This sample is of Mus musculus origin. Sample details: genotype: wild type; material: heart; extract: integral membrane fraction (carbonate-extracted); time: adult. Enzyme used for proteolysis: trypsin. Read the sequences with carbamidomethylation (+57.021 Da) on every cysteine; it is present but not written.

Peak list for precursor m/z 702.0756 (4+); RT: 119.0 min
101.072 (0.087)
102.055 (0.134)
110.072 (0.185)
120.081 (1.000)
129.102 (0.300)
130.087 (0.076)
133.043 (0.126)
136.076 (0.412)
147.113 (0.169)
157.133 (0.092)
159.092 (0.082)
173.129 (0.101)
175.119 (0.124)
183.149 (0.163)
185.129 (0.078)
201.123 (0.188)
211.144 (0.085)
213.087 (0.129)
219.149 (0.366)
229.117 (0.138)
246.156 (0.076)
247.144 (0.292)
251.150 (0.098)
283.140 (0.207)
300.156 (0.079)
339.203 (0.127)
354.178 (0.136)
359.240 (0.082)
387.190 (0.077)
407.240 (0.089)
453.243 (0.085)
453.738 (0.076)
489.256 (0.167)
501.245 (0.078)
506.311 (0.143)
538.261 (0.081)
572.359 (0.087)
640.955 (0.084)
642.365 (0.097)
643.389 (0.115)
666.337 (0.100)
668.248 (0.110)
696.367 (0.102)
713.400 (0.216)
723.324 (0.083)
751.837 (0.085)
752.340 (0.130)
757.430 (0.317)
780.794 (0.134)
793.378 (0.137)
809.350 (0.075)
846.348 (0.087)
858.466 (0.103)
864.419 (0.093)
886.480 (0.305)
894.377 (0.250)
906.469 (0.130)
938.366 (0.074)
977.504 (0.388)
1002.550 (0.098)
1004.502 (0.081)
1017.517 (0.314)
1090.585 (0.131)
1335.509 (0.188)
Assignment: FVLPANAFASPLQNPDNHCFCT(fo)EK 0.35; or none of these 0.65
Neutral mass: 2804.273 Da
Fragment assignments:
- imm(F), 120.08
- a2, 219.15
- y1-H2O, 129.10
- b2, 247.14
- y14²⁺, 894.38
- b7, 713.40
- int PAN, 283.14
- y10, 1335.51
- imm(H), 110.07
- y1, 147.11
- int PANA, 354.18
- y12-NH3²⁺, 780.79
- imm(E), 102.06
- int PLQ, 339.20
- imm(C(cam)), 133.04
- b7-NH3, 696.37
- b6, 642.37
- imm(Q), 101.07
- int PLQN, 453.24
- int PANAF, 501.25
- y3-H2O, 387.19
- y1-NH3, 130.09